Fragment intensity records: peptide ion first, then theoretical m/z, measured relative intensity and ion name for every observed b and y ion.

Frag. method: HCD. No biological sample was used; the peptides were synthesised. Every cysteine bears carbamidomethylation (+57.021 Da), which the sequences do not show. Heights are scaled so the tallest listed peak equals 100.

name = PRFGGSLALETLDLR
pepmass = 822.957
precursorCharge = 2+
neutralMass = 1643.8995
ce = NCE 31
  peak_mz rel. int. annotation
-----------------------------
  175.119        14        y1
  254.161        10        b2
  288.203       100        y2
  617.362         5        y5
 1028.552         5       b10
 1357.711        52       b13
 1391.753        10       y13
END

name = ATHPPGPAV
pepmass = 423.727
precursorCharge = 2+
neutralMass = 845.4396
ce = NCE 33
  peak_mz rel. int. annotation
-----------------------------
  118.086        27        y1
  189.123         2        y2
  281.143         3      b6++
  286.176         6        y3
  310.151        22        b3
  329.669        11      b7++
  365.188         1      b8++
  407.204         5        b4
  440.250         4        y5
  504.257         1        b5
  537.303        10        y6
  561.278       100        b6
  658.331         3        b7
  729.368        21        b8
END

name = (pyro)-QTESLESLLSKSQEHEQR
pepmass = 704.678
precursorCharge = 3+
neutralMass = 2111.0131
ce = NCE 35
  peak_mz rel. int. annotation
-----------------------------
  175.119        23        y1
  213.087        32        b2
  285.143         4      y4++
  303.178        35        y2
  342.130        34        b3
  429.162        60        b4
  432.220        23        y3
  457.210        13      y7++
  521.257        27      y8++
  542.246         8        b5
  564.773        67      y9++
  569.279        41        y4
  621.315        65     y10++
  671.288         5        b6
  677.857        38     y11++
  698.322        23        y5
  721.373        93     y12++
  785.895       100     y13++
  826.380        22        y6
  842.437        23     y14++
  885.953        24     y15++
  913.412        86        y7
 1041.507        29        y8
 1128.539        62        y9
 1241.623        26       y10
END

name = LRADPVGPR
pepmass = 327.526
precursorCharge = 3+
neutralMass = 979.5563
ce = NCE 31
  peak_mz rel. int. annotation
-----------------------------
  136.589         3      y2++
  165.100         1      y3++
  175.119        31        y1
  228.632        11      b4++
  263.161         2      y5++
  270.192         7        b2
  272.172        11        y2
  277.158         3      b5++
  329.193       100        y3
  341.230         5        b3
  428.262        13        y4
  456.257        86        b4
  525.314         5        y5
  553.309        43        b5
END

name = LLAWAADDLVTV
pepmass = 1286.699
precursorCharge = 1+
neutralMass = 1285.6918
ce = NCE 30
  peak_mz rel. int. annotation
-----------------------------
  227.175        28        b2
  298.213        74        b3
  484.292        47        b4
  555.329        72        b5
  626.366        37        b6
  741.393        25        b7
  856.420       100        b8
  969.504        42        b9
  989.494        10        y9
 1068.572        12       b10
END

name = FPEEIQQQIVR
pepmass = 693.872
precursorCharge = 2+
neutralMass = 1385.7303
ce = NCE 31
  peak_mz rel. int. annotation
-----------------------------
  175.119        53        y1
  245.128        25        b2
  274.187        20        y2
  374.171         9        b3
  503.214         9        b4
  515.330        13        y4
  616.298         8        b5
  620.338       100     y10++
  643.389        35        y5
  771.447        68        y6
  884.531        40        y7
 1013.574        47        y8
 1142.616        59        y9
 1239.669        12       y10
END